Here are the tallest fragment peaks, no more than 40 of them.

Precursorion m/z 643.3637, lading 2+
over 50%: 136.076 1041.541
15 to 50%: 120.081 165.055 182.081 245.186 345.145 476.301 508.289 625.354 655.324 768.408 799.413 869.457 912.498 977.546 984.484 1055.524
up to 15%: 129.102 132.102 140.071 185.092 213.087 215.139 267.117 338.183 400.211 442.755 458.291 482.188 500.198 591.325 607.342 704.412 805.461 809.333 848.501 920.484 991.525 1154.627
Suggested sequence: KPM[+15.9949]LQQGIELL
Reliability: 90%
Modified residues: oxidation on M3
Chemical formula: C57H100N14O17S
Share of listed intensity explained: 32%
Protein's organism: Homo sapiens
Precursor neutral mass: 1284.713 Da
Stretches of unproven order: K1-G7
Annotated peaks: [(132.10, "y1"), (245.19, "y2"), (400.21, "b7(2+)"), (799.41, "b7"), (848.50, "b8-64"), (912.50, "b8"), (977.55, "b9-64"), (1041.54, "b9"), (1154.63, "b10")]

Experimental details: Origin (species): Homo sapiens. Sample details: material: primary tumor tissue (colon); clinical group: colorectal adenocarcinoma; extract: HLA class I peptides (W6/32 immunoprecipitation). Digestion: none; peptides measured without protease treatment. The measurements were made on Orbitrap Ascend.